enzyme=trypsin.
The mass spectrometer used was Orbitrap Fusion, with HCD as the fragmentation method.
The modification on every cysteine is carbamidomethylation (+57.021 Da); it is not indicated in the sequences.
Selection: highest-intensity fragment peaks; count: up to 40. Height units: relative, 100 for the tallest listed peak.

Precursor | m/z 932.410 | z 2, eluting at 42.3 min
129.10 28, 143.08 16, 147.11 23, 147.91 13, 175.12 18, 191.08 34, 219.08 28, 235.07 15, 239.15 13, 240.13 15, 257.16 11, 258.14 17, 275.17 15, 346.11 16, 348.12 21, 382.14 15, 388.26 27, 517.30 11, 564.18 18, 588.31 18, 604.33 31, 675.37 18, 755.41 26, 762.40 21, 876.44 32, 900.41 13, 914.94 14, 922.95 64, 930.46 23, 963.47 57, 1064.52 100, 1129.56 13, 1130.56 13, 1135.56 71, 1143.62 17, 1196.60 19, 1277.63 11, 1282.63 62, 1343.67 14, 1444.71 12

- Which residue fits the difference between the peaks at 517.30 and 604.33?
  It works out to 87.03, which fits serine (S) (residue mass 87.03).

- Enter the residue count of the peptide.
  Its length is 17 residues.

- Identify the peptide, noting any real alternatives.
  SMESM(ox)FATSNSASELQK
Match probability: 90%
Runners-up: SM(ox)ESMFATSNSASELQK, probability 10%
The peaks do not settle the modification site.

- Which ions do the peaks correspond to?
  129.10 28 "y1-H2O", 143.08 16 "none", 147.11 23 "y1", 147.91 13 "none", 175.12 18 "none", 191.08 34 "a2", 219.08 28 "b2", 235.07 15 "int(SM(ox))", 239.15 13 "none", 240.13 15 "none", 257.16 11 "y2-H2O", 258.14 17 "y2-NH3", 275.17 15 "y2", 346.11 16 "none", 348.12 21 "b3", 382.14 15 "int(SM(ox)F)", 388.26 27 "y3", 517.30 11 "y4", 564.18 18 "b5-H2O", 588.31 18 "none", 604.33 31 "y5", 675.37 18 "y6", 755.41 26 "none", 762.40 21 "y7", 876.44 32 "y8", 900.41 13 "p-CH4SO²⁺", 914.94 14 "none", 922.95 64 "none", 930.46 23 "none", 963.47 57 "y9", 1064.52 100 "y10", 1129.56 13 "none", 1130.56 13 "none", 1135.56 71 "y11", 1143.62 17 "none", 1196.60 19 "none", 1277.63 11 "none", 1282.63 62 "y12", 1343.67 14 "none", 1444.71 12 "none"

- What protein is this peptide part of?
  Translation initiation factor IF-2 (infB, A0AA86AJJ8, Sulfurospirillum multivorans), residues 183 to 199.